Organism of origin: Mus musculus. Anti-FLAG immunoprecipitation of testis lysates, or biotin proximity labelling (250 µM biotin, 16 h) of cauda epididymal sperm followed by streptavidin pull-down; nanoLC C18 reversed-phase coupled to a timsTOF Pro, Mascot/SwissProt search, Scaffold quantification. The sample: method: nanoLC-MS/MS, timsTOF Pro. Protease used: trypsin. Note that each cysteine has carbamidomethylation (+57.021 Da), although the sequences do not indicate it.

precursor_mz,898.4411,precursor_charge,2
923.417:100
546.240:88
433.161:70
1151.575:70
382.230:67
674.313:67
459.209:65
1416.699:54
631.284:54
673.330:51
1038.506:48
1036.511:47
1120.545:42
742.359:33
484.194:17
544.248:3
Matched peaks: 673.330 y_5, 923.417 y_7, 433.161 b_4, 546.240 b_5, 1036.511 b_9, 742.359 b_7-H2O, 459.209 int. TEDL
Ranked matches:
1) STEDLTLLYSYEHPK (good)
PTMs: none; Formula: C81H122N18O28; Precursor mass error: +0.0 ppm; Explained intensity: 52%; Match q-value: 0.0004; Source protein: ENTH domain containing 1 (Enthd1, E9Q1Z2); Location: 237-251